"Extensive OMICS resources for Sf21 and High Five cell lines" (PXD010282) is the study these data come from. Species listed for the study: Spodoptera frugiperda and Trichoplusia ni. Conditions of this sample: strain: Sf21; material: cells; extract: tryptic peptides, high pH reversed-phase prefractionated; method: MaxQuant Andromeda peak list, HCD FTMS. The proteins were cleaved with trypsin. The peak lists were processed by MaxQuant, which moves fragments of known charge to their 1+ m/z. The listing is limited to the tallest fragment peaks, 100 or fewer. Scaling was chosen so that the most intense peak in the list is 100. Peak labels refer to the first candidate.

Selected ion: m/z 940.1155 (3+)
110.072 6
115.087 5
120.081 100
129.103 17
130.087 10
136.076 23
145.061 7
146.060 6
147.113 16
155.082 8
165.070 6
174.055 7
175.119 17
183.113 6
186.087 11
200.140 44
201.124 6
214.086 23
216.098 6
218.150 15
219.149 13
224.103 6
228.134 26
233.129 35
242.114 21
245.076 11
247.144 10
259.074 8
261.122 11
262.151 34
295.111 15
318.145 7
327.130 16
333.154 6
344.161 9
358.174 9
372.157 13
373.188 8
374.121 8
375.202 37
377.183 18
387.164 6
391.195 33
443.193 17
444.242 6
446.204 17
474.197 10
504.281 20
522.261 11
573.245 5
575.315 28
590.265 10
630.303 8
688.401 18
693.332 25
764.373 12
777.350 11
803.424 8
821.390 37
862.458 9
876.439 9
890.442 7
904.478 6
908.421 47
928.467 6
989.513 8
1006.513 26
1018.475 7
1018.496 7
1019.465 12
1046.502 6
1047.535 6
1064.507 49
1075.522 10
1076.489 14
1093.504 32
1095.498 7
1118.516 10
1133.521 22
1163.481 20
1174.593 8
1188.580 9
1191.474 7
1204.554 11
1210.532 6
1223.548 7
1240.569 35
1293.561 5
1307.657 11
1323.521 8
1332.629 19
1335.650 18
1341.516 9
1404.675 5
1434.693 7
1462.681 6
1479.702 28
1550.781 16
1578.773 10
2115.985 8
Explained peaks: y1 (147.11); y2 (218.15); y6 (693.33); y7 (764.37); y8 (821.39); y9 (908.42); y11 (1093.50); y12 (1240.57); y19 (2115.99); b2 (145.06); b3 (242.11); b9 (1006.51); b12 (1332.63); b13 (1479.70); b14 (1578.77); y1-H2O (129.10); y1-NH3 (130.09); y2-H2O (200.14); y2-NH3 (201.12); y3-NH3 (391.20); y9-NH3^2 (446.20); y10-H2O (1018.48); y12-NH3 (1223.55); b3-H2O (224.10); b4-H2O (387.16); b13-NH3 (1462.68); a14 (1550.78); internal GP (155.08); internal GQ (186.09); internal QS (216.10); internal FV-CO (219.15); internal PY-CO (233.13); internal FV (247.14); internal PY (261.12); internal GPY (318.15); internal PDN (327.13); internal FGQ (333.15); internal PDNF (474.20); Imm-F (120.08); Imm-Y (136.08)
Peptide candidates:
1. SGPYGQLFRPDNFVFGQSGAGNNW(+3.99)AK	90%
Modified residues: oxidation to kynurenine on W24 | Formula: C127H180N36O38 | Bond coverage: 14 of 25